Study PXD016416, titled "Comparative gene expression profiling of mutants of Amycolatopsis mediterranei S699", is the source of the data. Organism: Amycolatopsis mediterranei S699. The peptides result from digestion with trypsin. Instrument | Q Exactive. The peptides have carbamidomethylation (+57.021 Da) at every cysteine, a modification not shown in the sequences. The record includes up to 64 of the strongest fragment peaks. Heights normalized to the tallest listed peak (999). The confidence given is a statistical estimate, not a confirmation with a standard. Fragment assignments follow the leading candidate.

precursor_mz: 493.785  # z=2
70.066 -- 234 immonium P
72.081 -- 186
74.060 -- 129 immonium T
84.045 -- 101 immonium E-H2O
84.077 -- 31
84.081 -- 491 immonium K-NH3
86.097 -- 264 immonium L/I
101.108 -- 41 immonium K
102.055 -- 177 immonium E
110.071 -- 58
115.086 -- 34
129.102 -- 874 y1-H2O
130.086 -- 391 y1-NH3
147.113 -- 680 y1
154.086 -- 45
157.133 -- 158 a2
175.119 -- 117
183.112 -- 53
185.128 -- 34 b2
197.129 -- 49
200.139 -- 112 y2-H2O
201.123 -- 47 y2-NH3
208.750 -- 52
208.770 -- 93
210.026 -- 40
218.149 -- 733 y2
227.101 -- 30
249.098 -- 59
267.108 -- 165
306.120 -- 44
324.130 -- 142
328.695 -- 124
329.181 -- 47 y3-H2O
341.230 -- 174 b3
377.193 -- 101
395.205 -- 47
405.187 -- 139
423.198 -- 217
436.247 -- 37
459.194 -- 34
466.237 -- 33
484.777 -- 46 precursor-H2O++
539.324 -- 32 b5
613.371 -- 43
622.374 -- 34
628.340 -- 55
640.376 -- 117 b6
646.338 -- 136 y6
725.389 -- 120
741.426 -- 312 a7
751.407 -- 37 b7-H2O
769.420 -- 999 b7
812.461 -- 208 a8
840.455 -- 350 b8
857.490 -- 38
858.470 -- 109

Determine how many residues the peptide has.
9 residues in total.

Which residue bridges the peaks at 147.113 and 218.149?
Delta = 71.036; match: alanine (A) (residue mass 71.037).

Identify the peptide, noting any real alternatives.
ALRPTTEAK
Confidence: near certain, 99%
Alternatives: none close

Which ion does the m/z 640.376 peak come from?
mz=640.376; ion=b6; description=the first 6 residues (ALRPTT), charge 1+

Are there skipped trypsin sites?
Zero missed sites.

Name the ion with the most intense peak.
The ion b7 accounts for m/z 769.420: the first 7 residues (ALRPTTE), charge 1+.

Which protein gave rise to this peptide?
Aminopeptidase N (RAM_34975, A0A9R0P384), residues 733 to 741.